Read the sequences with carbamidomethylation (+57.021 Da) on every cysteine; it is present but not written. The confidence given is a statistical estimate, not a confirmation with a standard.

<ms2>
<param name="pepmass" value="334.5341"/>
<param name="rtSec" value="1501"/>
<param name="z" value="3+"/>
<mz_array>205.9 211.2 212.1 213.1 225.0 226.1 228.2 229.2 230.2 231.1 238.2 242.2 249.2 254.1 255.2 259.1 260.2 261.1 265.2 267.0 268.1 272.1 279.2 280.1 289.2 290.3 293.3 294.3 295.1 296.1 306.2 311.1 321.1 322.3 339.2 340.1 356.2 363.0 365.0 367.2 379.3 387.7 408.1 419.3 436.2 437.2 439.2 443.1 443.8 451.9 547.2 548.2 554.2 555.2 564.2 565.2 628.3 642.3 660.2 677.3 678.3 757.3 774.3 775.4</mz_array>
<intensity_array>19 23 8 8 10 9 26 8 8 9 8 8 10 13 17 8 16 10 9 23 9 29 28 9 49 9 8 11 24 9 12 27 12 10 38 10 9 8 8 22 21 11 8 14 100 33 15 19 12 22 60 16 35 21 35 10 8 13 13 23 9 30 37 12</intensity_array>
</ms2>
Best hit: VKPLQFNR
Certainty: very high, 99%
Other possibilities: none in contention
Mods: none; Bond coverage: 6 of 7; Source protein: Uncharacterized protein YmaE (ymaE, O31787); Position in protein: 232-239; Observed mass: 1000.580 Da
Peaks accounted for: y3 at 436.2, y2 at 289.2, y5²⁺ at 339.2, y6 at 774.3, y4 at 564.2, y3 iso1 at 437.2, b2 at 228.2, y5 at 677.3, y7²⁺ at 451.9, y6 iso1 at 775.4, y6²⁺ at 387.7, y4 iso1 at 565.2, y5 iso1 at 678.3

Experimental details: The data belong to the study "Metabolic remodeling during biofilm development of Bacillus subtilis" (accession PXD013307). The sample material stems from Bacillus subtilis subsp. subtilis NCIB 3610 = ATCC 6051 = DSM 10. Recorded for this sample: strain: NCIB 3610; material: pellicle biofilm cells; time: 32 h. Protein cleavage by trypsin. Fragmentation by HCD. Fragment tolerance: 0.5 m/z.